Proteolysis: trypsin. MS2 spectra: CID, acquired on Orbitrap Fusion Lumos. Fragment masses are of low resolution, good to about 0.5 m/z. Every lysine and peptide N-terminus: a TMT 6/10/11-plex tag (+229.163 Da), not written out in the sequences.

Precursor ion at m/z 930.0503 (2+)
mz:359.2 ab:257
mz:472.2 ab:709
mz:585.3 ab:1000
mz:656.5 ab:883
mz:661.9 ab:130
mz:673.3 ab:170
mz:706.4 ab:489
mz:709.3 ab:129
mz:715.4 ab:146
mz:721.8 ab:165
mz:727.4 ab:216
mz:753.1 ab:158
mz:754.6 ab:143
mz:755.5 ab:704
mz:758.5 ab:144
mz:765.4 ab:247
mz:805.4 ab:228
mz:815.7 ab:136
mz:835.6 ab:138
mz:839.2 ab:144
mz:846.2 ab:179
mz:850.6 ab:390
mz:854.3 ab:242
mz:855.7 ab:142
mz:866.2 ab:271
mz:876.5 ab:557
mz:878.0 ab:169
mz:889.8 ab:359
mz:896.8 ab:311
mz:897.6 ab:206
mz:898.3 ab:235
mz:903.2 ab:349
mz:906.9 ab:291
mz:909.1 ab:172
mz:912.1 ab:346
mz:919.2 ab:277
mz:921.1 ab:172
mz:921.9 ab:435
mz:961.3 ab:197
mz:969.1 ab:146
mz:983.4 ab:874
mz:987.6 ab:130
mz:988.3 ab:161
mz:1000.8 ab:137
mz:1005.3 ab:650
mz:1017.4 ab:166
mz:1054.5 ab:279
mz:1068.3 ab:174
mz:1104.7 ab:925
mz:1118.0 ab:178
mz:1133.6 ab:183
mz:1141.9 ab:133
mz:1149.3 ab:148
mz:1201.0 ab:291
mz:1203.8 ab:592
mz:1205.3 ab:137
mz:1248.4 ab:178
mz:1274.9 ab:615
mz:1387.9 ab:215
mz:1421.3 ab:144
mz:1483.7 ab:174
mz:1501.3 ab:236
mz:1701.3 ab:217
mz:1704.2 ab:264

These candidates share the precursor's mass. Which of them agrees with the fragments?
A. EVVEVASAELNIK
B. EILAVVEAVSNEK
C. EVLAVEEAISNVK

EILAVVEAVSNEK, listed as B.

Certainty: 99%
What each peak is:
ion	m/z
b1+	359.2
b2+	472.2
b3+	585.3
b4+	656.5
y4+	706.4
a5+	727.4
b5+	755.5
y5+	805.4
y6+	876.5
p-H2O++	921.1
p-NH3++	921.9
b7+	983.4
y7-H2O+	987.6
y7+	1005.3
b8+	1054.5
y8+	1104.7
y9+	1203.8
y10+	1274.9
y11+	1387.9
b12+	1483.7